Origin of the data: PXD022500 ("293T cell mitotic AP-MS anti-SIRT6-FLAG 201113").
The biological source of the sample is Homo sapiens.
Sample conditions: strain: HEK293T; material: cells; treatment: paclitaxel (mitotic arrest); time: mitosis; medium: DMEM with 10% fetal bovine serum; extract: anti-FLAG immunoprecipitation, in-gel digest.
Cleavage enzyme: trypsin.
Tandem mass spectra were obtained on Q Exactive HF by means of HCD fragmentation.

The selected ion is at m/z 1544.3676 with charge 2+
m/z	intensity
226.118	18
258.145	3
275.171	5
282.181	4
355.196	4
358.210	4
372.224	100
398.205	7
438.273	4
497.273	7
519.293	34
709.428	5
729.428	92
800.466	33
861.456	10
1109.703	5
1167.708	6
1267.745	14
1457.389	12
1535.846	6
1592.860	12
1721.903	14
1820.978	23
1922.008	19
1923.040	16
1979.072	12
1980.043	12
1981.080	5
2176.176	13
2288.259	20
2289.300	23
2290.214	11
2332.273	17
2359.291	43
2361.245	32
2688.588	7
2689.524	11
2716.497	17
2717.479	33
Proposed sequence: SGGPVVVLVQLEREEEVTGPVIAPLFPQK
Reliability: 0.90
Molecular formula: C141H231N35O42; Monoisotopic mass: 3086.7016 Da; Matched intensity: 75%; Backbone bonds with an ion: 13 of 28; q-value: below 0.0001; Protein match: U5 small nuclear ribonucleoprotein 200 kDa helicase (SNRNP200, O75643); Residues: 2031-2059; Observed mass: 3086.721 Da; Order not fixed by the main ion series: S1-V5, V7-L8, V9-E15, P20-I22, P24-L25, Q28-K29
What each peak is:
mz,ion
226.118,int(PQ)
258.145,y2-NH3
275.171,y2
282.181,int(IAP)
355.196,y3-NH3
358.210,int(PLF)
372.224,y3
398.205,b5
497.273,b6
519.293,y4
709.428,b8
729.428,y6
800.466,y7
861.456,b16(2+)
1267.745,y12
1535.846,p-NH3(2+)
1592.860,b15
1721.903,b16
1820.978,b17
1922.008,b18
1979.072,b19
2288.259,b22
2359.291,b23
2716.497,b26
2717.479,b26 13C